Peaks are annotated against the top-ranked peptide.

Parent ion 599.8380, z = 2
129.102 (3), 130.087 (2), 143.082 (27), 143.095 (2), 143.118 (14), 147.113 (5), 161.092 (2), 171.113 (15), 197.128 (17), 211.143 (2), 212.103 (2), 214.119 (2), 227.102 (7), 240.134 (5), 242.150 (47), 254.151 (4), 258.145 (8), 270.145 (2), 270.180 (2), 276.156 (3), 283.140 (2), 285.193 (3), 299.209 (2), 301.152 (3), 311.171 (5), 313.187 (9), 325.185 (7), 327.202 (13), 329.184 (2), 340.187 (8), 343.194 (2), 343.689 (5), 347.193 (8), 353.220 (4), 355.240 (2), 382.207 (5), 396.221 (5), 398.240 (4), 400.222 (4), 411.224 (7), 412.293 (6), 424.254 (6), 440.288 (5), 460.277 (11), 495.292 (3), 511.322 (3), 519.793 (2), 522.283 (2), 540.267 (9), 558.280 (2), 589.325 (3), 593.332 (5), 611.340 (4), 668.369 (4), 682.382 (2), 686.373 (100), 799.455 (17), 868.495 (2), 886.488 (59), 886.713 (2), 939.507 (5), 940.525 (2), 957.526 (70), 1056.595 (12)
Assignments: 147.113 y1, 276.156 y2, 347.193 y3, 460.277 y4, 589.325 y5, 686.373 y6, 343.689 y6^2, 799.455 y7, 886.488 y8, 957.526 y9, 1056.595 y10, 143.082 b2, 242.150 b3, 313.187 b4, 400.222 b5, 129.102 y1-18, 130.087 y1-17, 258.145 y2-18, 329.184 y3-18, 668.369 y6-18, 939.507 y9-18, 519.793 y10-18^2, 382.207 b5-18, 495.292 b6-18, 285.193 a4, 143.118 int. AV-28, 171.113 int. AV, 211.143 int. LP, 227.102 int. PE, 340.187 int. LPE, 411.224 int. PELA, 540.267 int. PELAE
Possible peptides:
  AAVASLPELAEK (secure)
Monoisotopic mass: 1197.6605 Da; Error: +0.8 ppm; Bonds covered: 10 of 11; From protein: glycerophosphodiester phosphodiesterase (AO090001000113, Q2UP49); Position in protein: 298-309; Measured neutral mass: 1197.661 Da; Residues whose order the peaks leave open: none

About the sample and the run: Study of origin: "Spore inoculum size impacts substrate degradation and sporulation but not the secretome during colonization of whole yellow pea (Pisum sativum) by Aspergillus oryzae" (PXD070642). Species in the dataset: Lathyrus oleraceus and Aspergillus oryzae RIB40. Aqueous extracts of colonized peas; SDC lysis, TCEP/CAA reduction-alkylation, Lys-C/trypsin digestion, C18 cleanup; nanoLC C18 85 min gradient, Orbitrap Exploris 480 DDA HCD, technical triplicates. Proteins were digested with trypsin. Instrument for these spectra: Orbitrap Exploris 480.